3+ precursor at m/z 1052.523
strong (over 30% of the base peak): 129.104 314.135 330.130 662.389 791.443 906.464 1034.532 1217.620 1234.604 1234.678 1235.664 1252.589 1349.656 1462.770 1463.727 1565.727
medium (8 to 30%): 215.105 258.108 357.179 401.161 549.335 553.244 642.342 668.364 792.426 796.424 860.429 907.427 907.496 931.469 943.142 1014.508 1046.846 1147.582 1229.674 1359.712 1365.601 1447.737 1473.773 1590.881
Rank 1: DVDAAYM[Oxidation]NKVELEAKLDSLQDEINFLR 90%
Modified residues: oxidation on M7; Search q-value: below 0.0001; Neutral mass: 3154.547 Da
Fragment matches: y11 at 1349.656, y6 at 791.443, y8 at 1034.532, y12 at 1462.770, b3 at 330.130, y5 at 662.389, y10-NH3 at 1217.620, y7 at 906.464, b14 at 1565.727, b4 at 401.161, int LQD at 357.179, b2 at 215.105, int DAA at 258.108, b10-H2O²⁺ at 553.244, parent-NH3³⁺ at 1046.846

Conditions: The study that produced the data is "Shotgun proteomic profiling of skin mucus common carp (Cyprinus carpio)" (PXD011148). The sample was sourced from Cyprinus carpio. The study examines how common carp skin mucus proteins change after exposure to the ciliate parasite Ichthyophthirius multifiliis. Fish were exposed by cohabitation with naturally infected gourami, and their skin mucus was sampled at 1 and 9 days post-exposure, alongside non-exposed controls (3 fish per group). Conditions of this sample: material: skin mucus; treatment: Ichthyophthirius multifiliis exposure by cohabitation; time: 1 day post-exposure; group: exposed 1 day. Cleaved with trypsin. Analysis was carried out on TripleTOF 5600.